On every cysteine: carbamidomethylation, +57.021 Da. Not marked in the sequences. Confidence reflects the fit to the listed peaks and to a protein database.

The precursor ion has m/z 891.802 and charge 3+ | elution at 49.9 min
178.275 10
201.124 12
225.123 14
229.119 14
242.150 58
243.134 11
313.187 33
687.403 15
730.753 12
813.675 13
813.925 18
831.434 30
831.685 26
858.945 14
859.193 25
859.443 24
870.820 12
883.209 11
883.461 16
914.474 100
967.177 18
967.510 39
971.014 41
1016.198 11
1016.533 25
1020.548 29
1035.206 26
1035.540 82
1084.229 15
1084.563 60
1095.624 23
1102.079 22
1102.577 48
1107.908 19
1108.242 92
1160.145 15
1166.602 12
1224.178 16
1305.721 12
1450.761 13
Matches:
#1 EVLEYVIPELSIQCLRQASNSPK	90%
Elemental formula: C117H193N31O38S
Share of listed intensity explained: 29%
Bonds covered: 6 of 22
Protein: Signal-induced proliferation-associated 1-like protein 2 (SIPA1L2, Q9P2F8)
Organism: Homo sapiens
Residues the ladder does not order: E1-V2, P8-K23
Peak assignments: 914.474: y16^2+; 1102.577: y19^2+ M+1; 971.014: y17^2+; 313.187: y3-H2O; 1020.548: y18^2+; 1102.079: y19^2+; 229.119: b2; 1166.602: y20^2+; 201.124: a2

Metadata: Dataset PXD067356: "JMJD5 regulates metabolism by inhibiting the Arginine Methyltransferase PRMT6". The study covers Homo sapiens and Mus musculus. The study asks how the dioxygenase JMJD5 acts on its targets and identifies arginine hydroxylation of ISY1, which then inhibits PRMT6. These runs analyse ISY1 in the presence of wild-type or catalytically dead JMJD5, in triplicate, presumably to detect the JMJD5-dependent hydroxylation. Recorded for this sample: genotype: JMJD5 catalytically dead mutant. Digestion enzyme: trypsin. Instrument used: Orbitrap Fusion Lumos. Fragmentation used: HCD.